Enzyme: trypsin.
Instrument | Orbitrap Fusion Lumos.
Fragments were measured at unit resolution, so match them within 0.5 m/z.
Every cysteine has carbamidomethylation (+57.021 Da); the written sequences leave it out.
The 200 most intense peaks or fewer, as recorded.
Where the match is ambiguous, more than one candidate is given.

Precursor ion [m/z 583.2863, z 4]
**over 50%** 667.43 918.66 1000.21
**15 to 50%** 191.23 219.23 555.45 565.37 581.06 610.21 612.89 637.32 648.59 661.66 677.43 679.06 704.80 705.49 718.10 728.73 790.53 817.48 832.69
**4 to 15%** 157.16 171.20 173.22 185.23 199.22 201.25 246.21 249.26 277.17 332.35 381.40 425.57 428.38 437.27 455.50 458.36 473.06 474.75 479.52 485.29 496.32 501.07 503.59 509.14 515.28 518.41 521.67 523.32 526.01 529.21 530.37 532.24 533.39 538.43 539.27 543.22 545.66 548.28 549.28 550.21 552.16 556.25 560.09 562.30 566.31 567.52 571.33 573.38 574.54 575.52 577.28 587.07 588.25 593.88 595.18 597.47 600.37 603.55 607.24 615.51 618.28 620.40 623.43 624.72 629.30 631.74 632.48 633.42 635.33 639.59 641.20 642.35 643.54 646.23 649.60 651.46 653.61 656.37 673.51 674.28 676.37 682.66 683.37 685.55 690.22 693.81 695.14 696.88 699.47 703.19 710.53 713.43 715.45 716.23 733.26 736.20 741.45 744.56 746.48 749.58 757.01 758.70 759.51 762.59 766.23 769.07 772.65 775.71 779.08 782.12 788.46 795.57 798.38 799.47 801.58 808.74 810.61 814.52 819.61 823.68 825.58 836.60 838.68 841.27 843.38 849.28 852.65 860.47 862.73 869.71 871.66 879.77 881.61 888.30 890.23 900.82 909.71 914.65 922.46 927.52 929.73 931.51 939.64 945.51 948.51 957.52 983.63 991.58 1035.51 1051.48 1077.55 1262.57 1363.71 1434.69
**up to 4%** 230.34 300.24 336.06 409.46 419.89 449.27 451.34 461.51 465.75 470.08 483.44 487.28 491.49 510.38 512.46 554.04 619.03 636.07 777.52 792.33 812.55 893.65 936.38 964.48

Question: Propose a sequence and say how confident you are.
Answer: FAIYGDTKATGQEMNGKNWAK (confidence 99%)

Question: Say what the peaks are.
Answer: 191.23 a2+, 219.23 b2+, 332.35 b3+, 518.41 y4+, 612.89 y17+++, 631.74 y11++, 667.43 b6+, 682.66 y12++, 685.55 y6-H2O+, 704.80 y19+++, 705.49 b19+++, 718.10 y13++, 728.73 y20+++ or b20+++, 782.12 y14++, 799.47 y7-H2O+, 817.48 y7+, 832.69 y15++, 890.23 y16++, 918.66 y17++, 948.51 y8+, 1000.21 y18++, 1077.55 y9+, 1363.71 y12+, 1434.69 y13+

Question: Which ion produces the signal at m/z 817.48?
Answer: The m/z 817.48 peak is y7+, meaning the last 7 residues (NGKNWAK), charge 1+.

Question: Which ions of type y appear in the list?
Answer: y4, y7, y8, y9, y11, y12, y13, y14, y15, y16, y17, y18 and y19.

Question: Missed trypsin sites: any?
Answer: 2; cleavage was missed after K8 and K17.

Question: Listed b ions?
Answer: b2, b3, b6 and b19.